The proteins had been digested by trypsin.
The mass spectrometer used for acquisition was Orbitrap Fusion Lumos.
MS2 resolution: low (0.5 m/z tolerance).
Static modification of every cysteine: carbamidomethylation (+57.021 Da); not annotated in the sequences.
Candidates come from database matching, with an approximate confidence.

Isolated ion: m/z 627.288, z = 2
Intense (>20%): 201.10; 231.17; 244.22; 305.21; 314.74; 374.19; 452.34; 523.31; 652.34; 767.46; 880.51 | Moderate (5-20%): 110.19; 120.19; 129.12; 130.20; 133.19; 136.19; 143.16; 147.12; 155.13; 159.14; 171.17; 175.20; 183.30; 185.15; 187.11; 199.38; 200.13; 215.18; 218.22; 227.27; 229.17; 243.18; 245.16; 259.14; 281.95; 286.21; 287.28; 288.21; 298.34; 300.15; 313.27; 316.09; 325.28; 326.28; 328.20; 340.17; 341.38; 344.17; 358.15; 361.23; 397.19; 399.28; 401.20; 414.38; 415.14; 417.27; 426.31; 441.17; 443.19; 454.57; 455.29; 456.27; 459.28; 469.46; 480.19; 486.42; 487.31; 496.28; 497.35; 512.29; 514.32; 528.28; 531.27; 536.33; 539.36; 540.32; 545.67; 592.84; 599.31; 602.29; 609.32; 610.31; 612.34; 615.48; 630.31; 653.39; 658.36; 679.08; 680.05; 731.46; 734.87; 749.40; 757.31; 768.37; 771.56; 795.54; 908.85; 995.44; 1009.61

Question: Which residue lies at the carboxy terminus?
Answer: K (lysine).

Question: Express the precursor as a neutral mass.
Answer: With 1.00728 as the proton mass, (m/z − 1.00728) × 2 = 1252.561 Da.

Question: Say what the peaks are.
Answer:
- F immonium, 120.19
- y1-H2O, 129.12
- y1, 147.12
- y2, 218.22
- a2, 231.17
- b2, 259.14
- y3, 305.21
- b3, 374.19
- y4, 452.34
- a4, 459.28
- b4, 487.31
- y5, 523.31
- b5, 602.29
- y6, 652.34
- y6 isotope, 653.39
- b6, 731.46
- y7-H2O, 749.40
- y7, 767.46
- y7 isotope, 768.37
- y8, 880.51
- y9, 995.44

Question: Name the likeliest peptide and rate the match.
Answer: [-17.0265]-QFDLDEAFSAK
How sure: 0.99